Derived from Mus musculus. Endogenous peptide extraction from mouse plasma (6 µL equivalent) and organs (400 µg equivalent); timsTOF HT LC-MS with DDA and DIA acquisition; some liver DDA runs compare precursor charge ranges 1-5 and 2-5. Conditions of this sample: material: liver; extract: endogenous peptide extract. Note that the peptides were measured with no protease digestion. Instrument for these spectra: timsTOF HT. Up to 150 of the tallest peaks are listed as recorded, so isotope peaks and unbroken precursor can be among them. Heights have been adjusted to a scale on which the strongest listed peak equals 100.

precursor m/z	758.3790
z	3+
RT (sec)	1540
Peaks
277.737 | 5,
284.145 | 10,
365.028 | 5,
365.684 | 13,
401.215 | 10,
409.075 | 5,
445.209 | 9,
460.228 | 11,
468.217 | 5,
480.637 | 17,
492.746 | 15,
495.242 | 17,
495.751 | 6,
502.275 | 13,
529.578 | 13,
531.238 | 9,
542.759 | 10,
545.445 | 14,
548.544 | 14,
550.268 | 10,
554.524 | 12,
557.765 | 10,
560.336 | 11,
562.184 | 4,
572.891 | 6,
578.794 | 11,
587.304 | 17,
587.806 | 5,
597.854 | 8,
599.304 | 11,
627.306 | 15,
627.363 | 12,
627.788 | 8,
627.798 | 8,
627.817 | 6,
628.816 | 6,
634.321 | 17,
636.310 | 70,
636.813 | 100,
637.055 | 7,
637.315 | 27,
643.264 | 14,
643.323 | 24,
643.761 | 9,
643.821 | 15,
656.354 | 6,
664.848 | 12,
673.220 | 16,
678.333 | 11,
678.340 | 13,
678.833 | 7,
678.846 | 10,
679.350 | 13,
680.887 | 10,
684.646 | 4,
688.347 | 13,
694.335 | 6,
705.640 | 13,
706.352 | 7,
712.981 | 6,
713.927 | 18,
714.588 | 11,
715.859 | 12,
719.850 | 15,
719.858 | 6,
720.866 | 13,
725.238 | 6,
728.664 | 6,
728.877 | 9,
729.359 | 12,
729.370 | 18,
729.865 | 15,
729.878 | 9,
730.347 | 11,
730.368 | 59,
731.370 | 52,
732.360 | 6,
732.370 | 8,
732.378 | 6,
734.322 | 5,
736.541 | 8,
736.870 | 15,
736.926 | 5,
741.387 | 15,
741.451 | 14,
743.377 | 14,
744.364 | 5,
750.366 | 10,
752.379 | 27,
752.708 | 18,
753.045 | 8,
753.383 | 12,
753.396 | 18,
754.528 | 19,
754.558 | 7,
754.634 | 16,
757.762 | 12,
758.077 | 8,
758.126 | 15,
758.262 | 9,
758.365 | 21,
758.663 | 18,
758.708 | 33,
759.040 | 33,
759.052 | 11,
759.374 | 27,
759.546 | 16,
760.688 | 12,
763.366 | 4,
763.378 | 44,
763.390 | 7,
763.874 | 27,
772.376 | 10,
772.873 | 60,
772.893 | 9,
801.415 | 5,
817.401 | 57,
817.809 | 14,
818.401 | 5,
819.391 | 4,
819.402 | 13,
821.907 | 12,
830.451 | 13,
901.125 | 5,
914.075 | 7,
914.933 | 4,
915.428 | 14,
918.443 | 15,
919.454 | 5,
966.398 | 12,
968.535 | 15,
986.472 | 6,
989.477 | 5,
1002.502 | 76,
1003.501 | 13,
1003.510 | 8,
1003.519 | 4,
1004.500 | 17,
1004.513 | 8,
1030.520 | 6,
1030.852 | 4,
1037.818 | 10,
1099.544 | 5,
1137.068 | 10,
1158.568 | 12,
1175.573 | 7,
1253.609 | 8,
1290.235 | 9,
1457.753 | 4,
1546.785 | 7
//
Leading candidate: SSGPFREAGLPGQATSPMGRVNG
Chance of being right: 90%
Calculated monoisotopic mass: 2272.1019 Da
Matched intensity: 41%
Cleavages seen: 11 of 22
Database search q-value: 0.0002
Source protein: Atypical kinase COQ8A, mitochondrial (Coq8a, Q60936)
Order not shown by the fragments: S2-G9, P17-M18, R20-G23
Interpreted peaks: 365.684 (y7^2+), 445.209 (b9^2+), 492.746 (b10-H2O^2+), 495.242 (y10^2+), 502.275 (y5), 550.268 (y11-H2O^2+), 578.794 (b12^2+), 627.306 (y13-H2O^2+), 627.798 (y13-NH3^2+), 636.310 (y13^2+), 636.813 (y13^2+ isotope), 637.315 (y13^2+ 2nd isotope), 678.340 (b14^2+), 678.846 (b14^2+ isotope), 679.350 (b14^2+ 2nd isotope), 719.858 (b15-H2O^2+), 728.877 (b15^2+), 729.370 (y22^3+), 730.368 (y7), 731.370 (y7 isotope), 732.370 (y7 2nd isotope), 732.378 (y7 2nd isotope), 752.379 (prec-H2O^3+), 752.708 (prec-H2O^3+ isotope), 753.045 (prec-H2O^3+ 2nd isotope), 753.383 (prec-H2O^3+ 3rd isotope), 763.378 (b16-H2O^2+), 763.874 (b16-H2O^2+ isotope), 772.376 (b16^2+), 817.401 (y8), 818.401 (y8 isotope), 914.933 (b19^2+), 918.443 (y9), 919.454 (y9 isotope), 989.477 (y10), 1002.502 (b10), 1003.501 (b10 isotope), 1003.510 (b10 isotope), 1004.513 (b10 2nd isotope), 1099.544 (b11), 1137.068 (prec^2+), 1253.609 (y13-H2O)